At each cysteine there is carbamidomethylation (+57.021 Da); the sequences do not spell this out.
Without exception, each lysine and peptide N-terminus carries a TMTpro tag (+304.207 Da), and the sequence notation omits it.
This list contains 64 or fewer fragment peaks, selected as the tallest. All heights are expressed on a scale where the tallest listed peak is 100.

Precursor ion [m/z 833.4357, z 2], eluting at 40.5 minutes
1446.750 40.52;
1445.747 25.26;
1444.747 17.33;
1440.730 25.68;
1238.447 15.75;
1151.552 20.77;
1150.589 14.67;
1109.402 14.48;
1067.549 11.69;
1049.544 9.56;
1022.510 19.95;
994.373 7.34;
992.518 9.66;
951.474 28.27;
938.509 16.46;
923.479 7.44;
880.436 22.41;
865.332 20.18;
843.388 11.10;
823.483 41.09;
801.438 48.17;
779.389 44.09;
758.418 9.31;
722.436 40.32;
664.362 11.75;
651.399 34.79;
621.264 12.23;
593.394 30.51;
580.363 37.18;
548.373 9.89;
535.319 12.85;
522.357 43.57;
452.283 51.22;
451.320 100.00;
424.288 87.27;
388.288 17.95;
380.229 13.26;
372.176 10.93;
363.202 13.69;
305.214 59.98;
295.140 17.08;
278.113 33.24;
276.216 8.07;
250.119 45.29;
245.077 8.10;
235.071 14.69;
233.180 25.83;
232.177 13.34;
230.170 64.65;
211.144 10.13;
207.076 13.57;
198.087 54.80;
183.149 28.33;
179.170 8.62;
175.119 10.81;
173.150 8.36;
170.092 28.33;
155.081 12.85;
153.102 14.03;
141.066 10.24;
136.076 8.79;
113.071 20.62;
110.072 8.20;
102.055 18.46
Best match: FM(ox)EDTAAEK (0.99)
Chemical formula: C60[13C]14H118N12[15N]4O24S
Calculated monoisotopic mass: 1664.8577 Da
Precursor mass error: -0.5 ppm
Matched intensity: 48%
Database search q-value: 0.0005
Source protein: Aminoacylase-1 (ACY1, Q03154)
Residues: 210-218
Taxon: Homo sapiens
Observed mass: 1664.857 Da
Stretches of unproven order: none
Peak identities: y1+ (451.32); y2+ (580.36); y3+ (651.40); y4+ (722.44); y5+ (823.48); y6+ (938.51); y7+ (1067.55); b1+ (452.28); b4+ (843.39); y7-H2O+ (1049.54); y8-CH4SO+ (1150.59); b2-CH4SO+ (535.32); b3-CH4SO+ (664.36); b4-CH4SO+ (779.39); b5-CH4SO+ (880.44); b6-CH4SO+ (951.47); b7-CH4SO+ (1022.51); b8-CH4SO+ (1151.55); a1+ (424.29); prec-CH4SO++ (801.44); immonium E (102.06); whole tag (305.21)

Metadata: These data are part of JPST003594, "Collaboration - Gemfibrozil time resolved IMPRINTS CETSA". Origin (species): Homo sapiens. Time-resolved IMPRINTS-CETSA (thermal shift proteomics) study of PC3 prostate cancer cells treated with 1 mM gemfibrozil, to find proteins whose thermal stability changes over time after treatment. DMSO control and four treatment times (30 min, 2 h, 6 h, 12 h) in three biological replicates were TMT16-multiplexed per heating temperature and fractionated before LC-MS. The sample: strain: PC3; fraction: 8. The proteins were cleaved with trypsin. Data were collected with HCD fragmentation on Q Exactive.